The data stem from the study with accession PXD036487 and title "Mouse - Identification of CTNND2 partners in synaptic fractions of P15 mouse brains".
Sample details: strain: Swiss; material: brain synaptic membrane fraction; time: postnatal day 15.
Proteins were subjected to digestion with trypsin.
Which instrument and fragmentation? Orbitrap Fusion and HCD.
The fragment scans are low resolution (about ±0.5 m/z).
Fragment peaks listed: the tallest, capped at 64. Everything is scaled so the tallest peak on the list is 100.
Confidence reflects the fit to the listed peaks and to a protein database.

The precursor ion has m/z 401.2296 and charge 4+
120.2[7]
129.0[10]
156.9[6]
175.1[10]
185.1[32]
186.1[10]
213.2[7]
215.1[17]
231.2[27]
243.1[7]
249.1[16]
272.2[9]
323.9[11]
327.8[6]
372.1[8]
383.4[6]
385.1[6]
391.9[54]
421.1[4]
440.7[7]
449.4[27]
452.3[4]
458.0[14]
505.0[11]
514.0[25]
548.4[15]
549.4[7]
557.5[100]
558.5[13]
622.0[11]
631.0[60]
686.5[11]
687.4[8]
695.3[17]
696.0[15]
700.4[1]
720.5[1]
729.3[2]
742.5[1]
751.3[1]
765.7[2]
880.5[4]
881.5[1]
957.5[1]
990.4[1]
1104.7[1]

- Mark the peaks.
  120.2 [imm F]; 175.1 [y1]; 185.1 [a2]; 213.2 [b2]; 272.2 [y2]; 327.8 [y5++]; 372.1 [y9+++]; 385.1 [y3]; 391.9 [y6++]; 421.1 [y10+++]; 449.4 [y7++]; 505.0 [y8-H2O++]; 514.0 [y8++]; 548.4 [y9-H2O++ or a5]; 557.5 [y9++]; 622.0 [y10-H2O++]; 631.0 [y10++]; 686.5 [y11-H2O++]; 695.3 [y11++]; 880.5 [y7-NH3]; 881.5 [y7-NH3 13C]

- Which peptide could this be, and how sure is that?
  * VIEFSEDKIRIPR, 99%

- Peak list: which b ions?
  b2.

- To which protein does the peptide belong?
  Tight junction-associated protein 1 (Tjap1, Q9DCD5), residues 326 to 338.